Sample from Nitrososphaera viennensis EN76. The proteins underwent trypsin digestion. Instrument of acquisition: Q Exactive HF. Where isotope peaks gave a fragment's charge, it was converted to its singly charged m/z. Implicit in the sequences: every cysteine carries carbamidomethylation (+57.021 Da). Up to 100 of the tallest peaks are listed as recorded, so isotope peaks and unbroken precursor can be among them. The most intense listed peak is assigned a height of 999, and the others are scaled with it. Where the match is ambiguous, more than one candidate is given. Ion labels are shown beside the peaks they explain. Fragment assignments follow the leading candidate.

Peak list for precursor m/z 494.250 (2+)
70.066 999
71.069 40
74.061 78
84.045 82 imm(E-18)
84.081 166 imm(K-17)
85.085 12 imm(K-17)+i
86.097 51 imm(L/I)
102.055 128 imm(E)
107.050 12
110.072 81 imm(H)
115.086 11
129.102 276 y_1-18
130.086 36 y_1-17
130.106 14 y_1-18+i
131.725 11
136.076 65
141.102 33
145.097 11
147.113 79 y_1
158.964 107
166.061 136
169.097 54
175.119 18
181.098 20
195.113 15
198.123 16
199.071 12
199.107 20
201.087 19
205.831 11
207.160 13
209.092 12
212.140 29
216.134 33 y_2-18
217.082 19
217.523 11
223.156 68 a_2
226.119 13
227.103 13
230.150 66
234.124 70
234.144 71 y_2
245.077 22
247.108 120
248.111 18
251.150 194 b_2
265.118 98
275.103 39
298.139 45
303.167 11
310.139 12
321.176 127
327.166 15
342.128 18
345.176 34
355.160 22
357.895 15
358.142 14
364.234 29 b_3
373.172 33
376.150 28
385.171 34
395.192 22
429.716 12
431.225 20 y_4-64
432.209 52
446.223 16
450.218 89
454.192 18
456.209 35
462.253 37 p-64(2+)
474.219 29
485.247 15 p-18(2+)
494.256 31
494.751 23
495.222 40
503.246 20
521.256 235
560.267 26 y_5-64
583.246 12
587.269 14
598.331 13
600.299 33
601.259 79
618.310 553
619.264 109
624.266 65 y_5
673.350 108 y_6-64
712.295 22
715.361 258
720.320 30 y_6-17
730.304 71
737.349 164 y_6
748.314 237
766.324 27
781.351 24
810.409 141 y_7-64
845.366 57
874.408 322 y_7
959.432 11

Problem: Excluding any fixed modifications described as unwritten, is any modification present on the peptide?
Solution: Yes. To report: oxidation on M6.

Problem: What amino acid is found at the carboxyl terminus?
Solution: Lysine (K).

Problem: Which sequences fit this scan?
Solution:
  IHLENM(ox)SK (99%)

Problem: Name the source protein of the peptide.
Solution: Flavin prenyltransferase UbiX (ubiX, A0A060HHC5), residues 147 to 154.